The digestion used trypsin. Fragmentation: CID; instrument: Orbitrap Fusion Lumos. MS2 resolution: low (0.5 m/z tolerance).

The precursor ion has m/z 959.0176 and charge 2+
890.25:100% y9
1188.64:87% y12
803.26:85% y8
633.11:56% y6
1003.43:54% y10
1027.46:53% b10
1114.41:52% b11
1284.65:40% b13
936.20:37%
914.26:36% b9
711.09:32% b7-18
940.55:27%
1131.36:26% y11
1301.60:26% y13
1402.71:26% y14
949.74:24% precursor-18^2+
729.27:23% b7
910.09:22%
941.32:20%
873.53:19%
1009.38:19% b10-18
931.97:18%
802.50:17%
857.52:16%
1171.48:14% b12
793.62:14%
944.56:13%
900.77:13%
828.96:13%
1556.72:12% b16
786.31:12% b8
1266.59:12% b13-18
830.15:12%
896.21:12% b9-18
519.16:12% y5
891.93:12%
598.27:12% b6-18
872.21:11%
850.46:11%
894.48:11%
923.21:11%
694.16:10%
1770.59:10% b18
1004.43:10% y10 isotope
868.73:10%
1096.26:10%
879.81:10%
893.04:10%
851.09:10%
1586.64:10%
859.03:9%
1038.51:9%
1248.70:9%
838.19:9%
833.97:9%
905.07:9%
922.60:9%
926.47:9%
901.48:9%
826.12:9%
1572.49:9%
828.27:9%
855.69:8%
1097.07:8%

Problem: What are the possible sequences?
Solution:
#1 GISQETLGQLSGINSATIK | 99%

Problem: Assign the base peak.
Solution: Ion y9 is the peak at m/z 890.25: the last 9 residues (SGINSATIK), charge 1+.

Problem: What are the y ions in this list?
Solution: y5, y6, y8, y9, y10, y11, y12, y13 and y14.